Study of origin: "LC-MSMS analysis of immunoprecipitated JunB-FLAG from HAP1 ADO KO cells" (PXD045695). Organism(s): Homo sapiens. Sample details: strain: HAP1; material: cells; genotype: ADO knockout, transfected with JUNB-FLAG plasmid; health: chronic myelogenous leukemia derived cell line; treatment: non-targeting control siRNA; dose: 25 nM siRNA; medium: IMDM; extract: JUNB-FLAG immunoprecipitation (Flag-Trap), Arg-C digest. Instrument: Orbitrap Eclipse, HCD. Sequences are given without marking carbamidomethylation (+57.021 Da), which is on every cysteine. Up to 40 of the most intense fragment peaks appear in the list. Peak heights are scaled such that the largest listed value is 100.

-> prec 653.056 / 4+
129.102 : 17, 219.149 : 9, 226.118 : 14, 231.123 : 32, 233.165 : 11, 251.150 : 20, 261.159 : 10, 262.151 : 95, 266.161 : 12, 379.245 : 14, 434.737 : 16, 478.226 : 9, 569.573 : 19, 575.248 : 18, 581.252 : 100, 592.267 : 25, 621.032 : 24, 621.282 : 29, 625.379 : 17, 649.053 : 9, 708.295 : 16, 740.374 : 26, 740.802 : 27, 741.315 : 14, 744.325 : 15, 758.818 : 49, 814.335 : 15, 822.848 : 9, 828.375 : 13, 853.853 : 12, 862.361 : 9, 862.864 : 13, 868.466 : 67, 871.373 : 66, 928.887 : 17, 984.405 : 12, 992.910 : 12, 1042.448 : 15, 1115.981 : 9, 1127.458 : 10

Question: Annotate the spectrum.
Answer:
- y14+++, 581.252
- y2+, 262.151
- b7+, 868.466
- y14++, 871.373
- y12++, 758.818
- y20++++ M+1, 621.282
- y5+, 592.267
- y20++++, 621.032
- int(HL), 251.150
- b5+, 625.379
- y15++, 928.887
- y11++, 708.295
- b7++, 434.737
- y13-NH3++, 814.335
- y17++, 1042.448
- y18+++, 744.325
- b3+, 379.245
- int(PQ), 226.118
- y14-NH3++, 862.864
- y16-NH3++, 984.405
- b2+, 266.161
- y16++, 992.910
- int(LF-CO), 233.165
- int(LF), 261.159
- y9+, 1127.458
- y13++, 822.848
- y18++, 1115.981
- y14-H2O++, 862.361
- y4+, 478.226

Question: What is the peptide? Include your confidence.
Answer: KHLFVQDPQTCKCSCKNTDSR (almost certain)